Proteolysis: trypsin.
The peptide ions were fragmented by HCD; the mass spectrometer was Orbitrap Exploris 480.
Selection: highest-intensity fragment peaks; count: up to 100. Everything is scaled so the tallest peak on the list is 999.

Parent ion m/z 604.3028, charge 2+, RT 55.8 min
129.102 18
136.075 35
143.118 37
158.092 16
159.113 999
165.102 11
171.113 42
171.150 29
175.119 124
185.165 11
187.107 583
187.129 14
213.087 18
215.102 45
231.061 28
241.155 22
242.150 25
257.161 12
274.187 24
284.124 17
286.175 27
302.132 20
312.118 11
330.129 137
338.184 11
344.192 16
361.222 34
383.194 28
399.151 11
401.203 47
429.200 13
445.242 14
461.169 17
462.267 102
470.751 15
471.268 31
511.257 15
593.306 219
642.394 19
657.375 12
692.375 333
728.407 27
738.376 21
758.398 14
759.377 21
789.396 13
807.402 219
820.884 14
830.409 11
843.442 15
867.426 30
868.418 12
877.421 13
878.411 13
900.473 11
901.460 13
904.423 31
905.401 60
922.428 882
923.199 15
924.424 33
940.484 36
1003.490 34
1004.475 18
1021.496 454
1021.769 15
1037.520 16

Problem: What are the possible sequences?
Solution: SVVN(deam)DVMTSVR
Conf.: confident, 99%

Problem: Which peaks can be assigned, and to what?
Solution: 158.092 (y1-NH3) | 159.113 (a2) | 175.119 (y1) | 187.107 (b2) | 215.102 (int VN(deam)) | 231.061 (int N(deam)D) | 257.161 (y2-NH3) | 274.187 (y2) | 286.175 (b3) | 330.129 (int VN(deam)D) | 344.192 (y3-NH3) | 361.222 (y3) | 383.194 (b4-H2O) | 401.203 (b4) | 429.200 (int VVN(deam)D) | 445.242 (y4-NH3) | 461.169 (int N(deam)DVM) | 462.267 (y4) | 511.257 (y9++) | 593.306 (y5) | 692.375 (y6) | 789.396 (y7-H2O) | 807.402 (y7) | 904.423 (y8-H2O) | 905.401 (y8-NH3) | 922.428 (y8) | 1003.490 (y9-H2O) | 1004.475 (y9-NH3) | 1021.496 (y9)